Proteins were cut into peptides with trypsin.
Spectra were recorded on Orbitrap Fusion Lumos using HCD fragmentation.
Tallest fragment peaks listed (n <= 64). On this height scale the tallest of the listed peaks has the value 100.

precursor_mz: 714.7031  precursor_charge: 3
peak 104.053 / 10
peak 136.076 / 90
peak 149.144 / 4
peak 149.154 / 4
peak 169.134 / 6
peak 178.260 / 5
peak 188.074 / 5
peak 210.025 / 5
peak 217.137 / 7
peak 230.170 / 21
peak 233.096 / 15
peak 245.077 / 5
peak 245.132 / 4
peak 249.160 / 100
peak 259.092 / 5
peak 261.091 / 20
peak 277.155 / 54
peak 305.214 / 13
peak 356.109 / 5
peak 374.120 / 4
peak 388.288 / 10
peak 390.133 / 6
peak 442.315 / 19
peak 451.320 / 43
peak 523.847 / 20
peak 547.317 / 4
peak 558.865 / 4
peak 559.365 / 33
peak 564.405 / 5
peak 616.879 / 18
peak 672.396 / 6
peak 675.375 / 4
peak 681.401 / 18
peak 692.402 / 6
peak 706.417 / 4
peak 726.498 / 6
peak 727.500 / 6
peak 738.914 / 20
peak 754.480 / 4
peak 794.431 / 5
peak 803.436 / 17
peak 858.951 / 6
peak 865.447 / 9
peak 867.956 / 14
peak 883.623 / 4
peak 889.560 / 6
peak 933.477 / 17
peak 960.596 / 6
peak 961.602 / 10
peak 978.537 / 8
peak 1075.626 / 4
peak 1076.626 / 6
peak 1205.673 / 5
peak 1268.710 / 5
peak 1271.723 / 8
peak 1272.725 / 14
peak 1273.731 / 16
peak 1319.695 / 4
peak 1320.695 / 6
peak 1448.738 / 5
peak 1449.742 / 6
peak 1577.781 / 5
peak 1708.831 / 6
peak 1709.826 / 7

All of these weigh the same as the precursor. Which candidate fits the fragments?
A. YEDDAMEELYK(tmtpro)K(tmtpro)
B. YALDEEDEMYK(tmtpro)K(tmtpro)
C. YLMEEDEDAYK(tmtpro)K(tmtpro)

Option C. The matched b and y ions number 4 for A, 4 for B and 12 for C.

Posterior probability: 0.99
Assigned peaks: y_1 at 451.320; y_2 at 883.623; y_2^2+ at 442.315; y_3^2+ at 523.847; y_4^2+ at 559.365; y_5^2+ at 616.879; y_6^2+ at 681.401; y_7^2+ at 738.914; y_8^2+ at 803.436; y_9^2+ at 867.956; y_10^2+ at 933.477; b_2 at 277.155; y_6-18^2+ at 672.396; y_8-18^2+ at 794.431; y_9-18^2+ at 858.951; a_2 at 249.160; LM-28 internal at 217.137; ME-28 internal at 233.096; ED internal at 245.077; LM internal at 245.132; EE internal at 259.092; ME internal at 261.091; EED-18 internal at 356.109; EED internal at 374.120; MEE internal at 390.133; imm(M) at 104.053; imm(Y) at 136.076; tag ion at 305.214